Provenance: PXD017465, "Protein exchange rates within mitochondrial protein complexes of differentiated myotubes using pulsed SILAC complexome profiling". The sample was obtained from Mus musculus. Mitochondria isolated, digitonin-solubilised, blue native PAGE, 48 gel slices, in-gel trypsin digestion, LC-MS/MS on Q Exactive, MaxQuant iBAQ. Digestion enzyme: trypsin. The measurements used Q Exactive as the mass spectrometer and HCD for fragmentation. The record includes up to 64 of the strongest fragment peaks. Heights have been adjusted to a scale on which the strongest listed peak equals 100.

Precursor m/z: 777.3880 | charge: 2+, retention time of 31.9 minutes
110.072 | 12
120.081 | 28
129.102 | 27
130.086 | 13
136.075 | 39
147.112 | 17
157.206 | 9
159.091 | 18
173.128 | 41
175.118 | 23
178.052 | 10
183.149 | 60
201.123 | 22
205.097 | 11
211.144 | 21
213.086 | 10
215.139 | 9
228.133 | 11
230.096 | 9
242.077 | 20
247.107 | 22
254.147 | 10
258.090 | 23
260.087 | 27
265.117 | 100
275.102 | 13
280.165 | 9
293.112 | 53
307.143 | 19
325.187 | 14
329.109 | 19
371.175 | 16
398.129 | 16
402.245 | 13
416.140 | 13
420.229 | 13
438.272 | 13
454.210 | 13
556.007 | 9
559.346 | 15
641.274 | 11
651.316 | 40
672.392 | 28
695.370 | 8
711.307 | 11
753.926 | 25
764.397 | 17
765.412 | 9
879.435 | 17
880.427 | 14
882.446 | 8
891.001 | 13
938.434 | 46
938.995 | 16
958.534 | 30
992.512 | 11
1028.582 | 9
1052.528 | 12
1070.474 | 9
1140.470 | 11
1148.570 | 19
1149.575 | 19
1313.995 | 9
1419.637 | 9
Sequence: EYLPIGGLAE(+57.02)FC(+57.02)K, likely
Assigned peaks:
147.112 y_1
307.143 y_2
454.210 y_3
711.307 y_5
938.434 y_8
1148.570 y_10
293.112 b_2
129.102 y_1-H2O
130.086 y_1-NH3
275.102 b_2-H2O
265.117 a_2
228.133 int. IGG
325.187 int. PIGG
438.272 int. PIGGL
120.081 immonium F
136.075 immonium Y
1149.575 y_10 13C